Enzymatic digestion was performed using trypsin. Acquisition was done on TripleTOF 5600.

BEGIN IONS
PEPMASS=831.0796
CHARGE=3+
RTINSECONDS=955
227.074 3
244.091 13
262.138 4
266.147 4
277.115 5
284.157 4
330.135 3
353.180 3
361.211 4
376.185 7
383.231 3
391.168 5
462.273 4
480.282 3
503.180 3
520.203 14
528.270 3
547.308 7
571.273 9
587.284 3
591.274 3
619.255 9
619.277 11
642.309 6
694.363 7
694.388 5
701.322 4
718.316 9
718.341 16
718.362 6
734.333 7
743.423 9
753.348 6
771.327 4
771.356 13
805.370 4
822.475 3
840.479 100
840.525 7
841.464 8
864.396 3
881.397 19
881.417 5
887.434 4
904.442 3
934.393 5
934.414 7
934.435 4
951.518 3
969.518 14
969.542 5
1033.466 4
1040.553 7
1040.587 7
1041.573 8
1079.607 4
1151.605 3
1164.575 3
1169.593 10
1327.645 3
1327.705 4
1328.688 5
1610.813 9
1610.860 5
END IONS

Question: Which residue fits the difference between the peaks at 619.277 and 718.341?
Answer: Difference 99.064, in line with valine (V) (residue mass 99.068).

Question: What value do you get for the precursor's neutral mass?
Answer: First m/z − 1.00728, then × 3: 2490.217 Da.

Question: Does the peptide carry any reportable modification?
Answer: Negative.

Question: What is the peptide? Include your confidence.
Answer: DQFEVVYPSVSAEAEPPVSVVDK
Probability: 99%

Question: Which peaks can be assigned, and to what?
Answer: 840.48 y8, 881.40 b7, 718.34 b6, 969.52 y9, 520.20 b4, 244.09 b2, 619.28 b5, 1169.59 y11, 571.27 internal PSVSAE, 743.42 y7, 1610.81 y16, 1040.55 y10, 547.31 y5, 376.19 internal FEV, 277.12 internal FE, 361.21 y3, 887.43 y17++, 266.15 internal PSV-H2O, 284.16 internal PSV, 262.14 y2, 701.32 b6-NH3, 480.28 internal PPVSV, 951.52 y9-H2O, 1327.65 y13, 591.27 a5, 503.18 b4-NH3, 822.48 y8-H2O, 1151.61 y11-H2O